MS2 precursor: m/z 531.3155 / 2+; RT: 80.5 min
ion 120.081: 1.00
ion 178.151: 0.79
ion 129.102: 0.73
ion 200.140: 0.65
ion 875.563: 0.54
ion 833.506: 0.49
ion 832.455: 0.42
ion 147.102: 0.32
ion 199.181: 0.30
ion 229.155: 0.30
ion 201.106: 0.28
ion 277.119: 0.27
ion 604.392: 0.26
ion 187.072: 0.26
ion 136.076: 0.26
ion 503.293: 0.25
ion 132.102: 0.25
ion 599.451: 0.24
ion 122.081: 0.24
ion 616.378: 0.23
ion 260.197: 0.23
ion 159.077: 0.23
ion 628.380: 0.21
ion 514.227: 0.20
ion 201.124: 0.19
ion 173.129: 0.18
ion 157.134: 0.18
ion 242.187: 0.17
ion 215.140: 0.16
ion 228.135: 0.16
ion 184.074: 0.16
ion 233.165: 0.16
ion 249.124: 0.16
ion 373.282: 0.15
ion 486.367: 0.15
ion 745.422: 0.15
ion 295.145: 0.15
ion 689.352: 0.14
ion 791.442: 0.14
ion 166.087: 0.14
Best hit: GEFEIIIKI, probability 99%
Modifications: none
Theoretical neutral mass: 1060.6168 Da
Share of listed intensity explained: 29%
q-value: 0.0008
Source protein: YEATS domain-containing protein 4 (YEATS4, O95619)
Taxon: Homo sapiens
Precursor neutral mass: 1060.616 Da
Peak assignments: [(120.08, "imm. F"), (132.10, "y1"), (159.08, "a2"), (187.07, "b2"), (242.19, "y2-H2O"), (260.20, "y2"), (373.28, "y3"), (486.37, "y4"), (599.45, "y5"), (689.35, "b6"), (875.56, "y7")]

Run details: Species of origin: Homo sapiens. Sample details: strain: ECN90 beta-cell line; material: pancreatic beta cells; treatment: interferon-alpha; fraction: even HPLC fractions pool. Sample preparation did not include digestion with a protease. Which instrument? Q Exactive HF.